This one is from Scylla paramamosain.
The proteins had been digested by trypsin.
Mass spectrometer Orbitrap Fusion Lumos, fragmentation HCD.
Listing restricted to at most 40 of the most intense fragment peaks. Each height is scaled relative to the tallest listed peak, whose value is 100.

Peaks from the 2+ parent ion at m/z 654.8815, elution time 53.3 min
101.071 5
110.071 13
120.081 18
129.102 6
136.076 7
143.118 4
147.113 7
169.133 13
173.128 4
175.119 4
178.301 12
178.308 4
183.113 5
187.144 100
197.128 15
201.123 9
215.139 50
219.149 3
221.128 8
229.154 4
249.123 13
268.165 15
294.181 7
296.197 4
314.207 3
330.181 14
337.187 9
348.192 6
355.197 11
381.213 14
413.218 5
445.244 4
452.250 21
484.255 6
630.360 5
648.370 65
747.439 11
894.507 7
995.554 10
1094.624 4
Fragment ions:
- 147.113: y1+ +K
- 294.181: y2+ +F
- 381.213: y3+ +S
- 452.250: y4+ +A
- 648.370: y6+ +PV
- 747.439: y7+ +V
- 894.507: y8+ +F
- 995.554: y9+ +T
- 1094.624: y10+ +V
- 215.139: b2+ +TL
- 314.207: b3+ +V
- 129.102: y1-H2O+
- 630.360: y6-H2O+
- 197.128: b2-H2O+
- 296.197: b3-H2O+
- 187.144: a2+
- 173.128: int VT-CO
- 183.113: int VT-H2O
- 201.123: int VT
- 221.128: int TF-CO
- 249.123: int TF
- 268.165: int PVA
- 330.181: int VTF-H2O
- 348.192: int VTF
- 355.197: int PVAS
- 445.244: int TFVP
- 120.081: imm(F)
Candidate: TLVTFVPVASFK (99%)
Chemical formula: C64H101N13O16 | Calculated mass: 1307.7489 Da | Precursor mass error: -0.4 ppm | Backbone bonds with an ion: 9 of 11 | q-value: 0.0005 | Species: Scylla paramamosain | Peptide ends: one end was not made by the enzyme